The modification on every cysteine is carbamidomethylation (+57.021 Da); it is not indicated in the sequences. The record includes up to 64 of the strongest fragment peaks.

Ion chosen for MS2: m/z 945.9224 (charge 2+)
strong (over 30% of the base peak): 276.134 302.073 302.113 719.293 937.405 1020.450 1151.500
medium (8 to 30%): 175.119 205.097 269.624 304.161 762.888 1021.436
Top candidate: GFAVNNHMSTIGDNEER [90%]
Mods: none; Chemical formula: C77H119N25O29S; Precursor mass error: -1.3 ppm; Share of listed intensity explained: 64%; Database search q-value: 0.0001; Protein: Translation initiation factor IF-2 (infB, A0A3S6QUA8); Organism: Liquorilactobacillus hordei; Observed mass: 1889.830 Da; Order not fixed by the main ion series: G1-F2, V4-H7, S9-I11, G12-E15
Identified fragments:
- y1, 175.119
- y2, 304.161
- y6, 719.293
- y9, 1020.450
- y10, 1151.500
- b2, 205.097
- b3, 276.134
- precursor-NH3 2+, 937.405

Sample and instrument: Recorded for this sample: organism: Liquorilactobacillus hordei; strain: TMW 1.1822; material: whole culture cells; treatment: none (single culture); time: 10 hour; medium: water kefir medium. Proteolysis: trypsin. Data were collected with HCD fragmentation on Q Exactive HF.